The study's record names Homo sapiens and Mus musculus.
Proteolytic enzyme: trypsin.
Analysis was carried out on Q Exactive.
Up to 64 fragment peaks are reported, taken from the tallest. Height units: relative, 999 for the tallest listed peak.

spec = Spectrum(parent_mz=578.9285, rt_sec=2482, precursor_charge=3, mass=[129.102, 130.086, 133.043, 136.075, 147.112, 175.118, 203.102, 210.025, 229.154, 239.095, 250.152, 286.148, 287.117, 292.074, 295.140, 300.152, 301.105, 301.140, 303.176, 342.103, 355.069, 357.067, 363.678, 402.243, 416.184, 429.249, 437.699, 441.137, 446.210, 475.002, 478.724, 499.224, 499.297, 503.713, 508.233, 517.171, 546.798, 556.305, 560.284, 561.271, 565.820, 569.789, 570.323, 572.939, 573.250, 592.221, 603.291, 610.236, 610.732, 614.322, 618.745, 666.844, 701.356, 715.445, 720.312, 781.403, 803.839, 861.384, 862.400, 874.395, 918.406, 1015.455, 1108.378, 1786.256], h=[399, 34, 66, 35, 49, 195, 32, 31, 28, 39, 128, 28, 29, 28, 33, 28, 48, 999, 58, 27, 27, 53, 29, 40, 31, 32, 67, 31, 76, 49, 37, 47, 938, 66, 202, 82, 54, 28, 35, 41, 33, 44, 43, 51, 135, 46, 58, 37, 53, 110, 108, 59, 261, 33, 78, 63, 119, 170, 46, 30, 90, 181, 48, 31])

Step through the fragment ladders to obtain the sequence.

The precursor appears at m/z 578.9285 with charge 3+; its neutral mass is 1733.764 Da.

With water plus a proton (19.018) as the starting point, the y ladder from the C-terminus reads:
y1 175.118: +156.100 = R
y2 303.176: +128.058 = Q
y3 402.243: +99.067 = V
y4 499.297: +97.054 = P
y5 614.322: +115.025 = D
y6 701.356: +87.034 = S
y7 861.384: +160.028 = C(+57.02)
y8 918.406: +57.022 = G
y9 1015.455: +97.049 = P
Delta mass, final y ion to intact peptide (MH+): 719.32 = a gap, left open

Reading the b ions from the N-terminus, with a proton (1.007) as the start:
b? 429.249: +428.242 = a gap, left open
b? 560.284: +131.035 = M
b? 720.312: +160.028 = C(+57.02)
b? 874.395: +154.083 = a gap consistent with G + P

Result: [428.242]MC[Carbamidomethyl]PGC[Carbamidomethyl]SDPVQR, incomplete where a mass is shown.

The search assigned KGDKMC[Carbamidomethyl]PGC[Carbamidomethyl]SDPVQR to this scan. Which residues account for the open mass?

The gap of 428.242 is KGDK, calculated 428.238.
Calculated mass 1733.765 Da; observed 1733.764 Da.

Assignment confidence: near certain, 99%
Fragment annotation: y4 at 499.297; y6 at 701.356; y9++ at 508.233; y1 at 175.118; y9 at 1015.455; y7 at 861.384; precursor-NH3+++ at 573.250; y4++ at 250.152; y14++ at 803.839; y5 at 614.322; b11++ at 618.745; y8 at 918.406; int. PGC[Carbamidomethyl]SD at 517.171; b6 at 720.312; b8++ at 437.699; C(cam) immonium at 133.043; y2 at 303.176; y9-H2O++ at 499.224; y3 at 402.243; b5 at 560.284; b4 at 429.249; b8 at 874.395; y2-NH3 at 286.148